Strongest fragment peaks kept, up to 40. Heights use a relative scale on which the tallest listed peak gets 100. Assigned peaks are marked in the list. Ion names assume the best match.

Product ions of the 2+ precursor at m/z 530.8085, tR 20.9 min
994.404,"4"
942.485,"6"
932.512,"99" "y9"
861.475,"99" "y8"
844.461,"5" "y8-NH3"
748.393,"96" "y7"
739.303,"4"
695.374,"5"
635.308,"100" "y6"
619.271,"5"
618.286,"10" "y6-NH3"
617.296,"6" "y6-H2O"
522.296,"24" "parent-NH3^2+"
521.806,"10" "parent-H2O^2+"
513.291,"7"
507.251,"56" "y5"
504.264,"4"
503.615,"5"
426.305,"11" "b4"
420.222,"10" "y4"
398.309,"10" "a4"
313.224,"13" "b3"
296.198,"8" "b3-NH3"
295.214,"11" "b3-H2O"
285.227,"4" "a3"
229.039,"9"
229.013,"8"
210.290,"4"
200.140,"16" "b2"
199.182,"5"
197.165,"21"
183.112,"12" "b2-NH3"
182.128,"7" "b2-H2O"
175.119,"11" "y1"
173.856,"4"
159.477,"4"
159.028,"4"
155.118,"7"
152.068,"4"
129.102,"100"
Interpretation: KALLQSSASR [0.99]
PTMs: none
Elemental formula: C44H81N15O15
Monoisotopic mass: 1059.6037 Da
Precursor error: -1.1 ppm
Share of listed intensity explained: 75%
Cleavages seen: 7 of 9
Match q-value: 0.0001
Protein: Proliferation-associated protein 2G4 (PA2G4, Q9UQ80)
Measured neutral mass: 1059.602 Da

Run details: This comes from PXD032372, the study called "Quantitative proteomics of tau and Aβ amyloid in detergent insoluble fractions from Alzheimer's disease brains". Origin (species): Homo sapiens. Sample conditions: material: frontal cortex; clinical group: Alzheimer's disease. Digestion enzyme: Lys-N. Instrument: Orbitrap Eclipse; fragmentation: HCD.